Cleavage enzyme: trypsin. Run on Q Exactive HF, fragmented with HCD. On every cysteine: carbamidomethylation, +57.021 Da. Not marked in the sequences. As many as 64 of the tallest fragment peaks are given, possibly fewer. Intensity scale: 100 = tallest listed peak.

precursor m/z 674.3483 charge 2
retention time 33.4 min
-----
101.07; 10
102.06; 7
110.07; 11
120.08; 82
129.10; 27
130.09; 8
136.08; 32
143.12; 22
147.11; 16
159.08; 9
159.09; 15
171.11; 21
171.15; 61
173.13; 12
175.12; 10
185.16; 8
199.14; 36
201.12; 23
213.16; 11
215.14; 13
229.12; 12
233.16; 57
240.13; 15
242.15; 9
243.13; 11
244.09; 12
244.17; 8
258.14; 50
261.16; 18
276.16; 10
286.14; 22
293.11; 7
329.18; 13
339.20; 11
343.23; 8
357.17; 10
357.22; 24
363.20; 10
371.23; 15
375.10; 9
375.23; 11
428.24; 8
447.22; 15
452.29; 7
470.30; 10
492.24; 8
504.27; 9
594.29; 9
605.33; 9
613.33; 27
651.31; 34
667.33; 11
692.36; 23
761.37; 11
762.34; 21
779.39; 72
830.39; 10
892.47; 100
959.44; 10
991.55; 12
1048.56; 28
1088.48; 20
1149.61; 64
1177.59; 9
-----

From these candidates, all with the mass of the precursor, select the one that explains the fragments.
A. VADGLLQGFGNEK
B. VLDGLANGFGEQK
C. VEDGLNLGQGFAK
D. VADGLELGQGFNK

Chosen: A (VADGLLQGFGNEK). The matched b and y ions number 8 for A, 2 for B, 2 for C and 6 for D.

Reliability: high
Assigned peaks:
mz,ion
101.07,imm(Q)
102.06,imm(E)
120.08,imm(F)
129.10,y1-H2O
130.09,y1-NH3
143.12,a2
147.11,y1
171.11,b2
244.09,internal ADG
258.14,a3
276.16,y2
286.14,b3
447.22,y4
594.29,y5
651.31,y6
761.37,y7-H2O
762.34,y7-NH3
1177.59,y11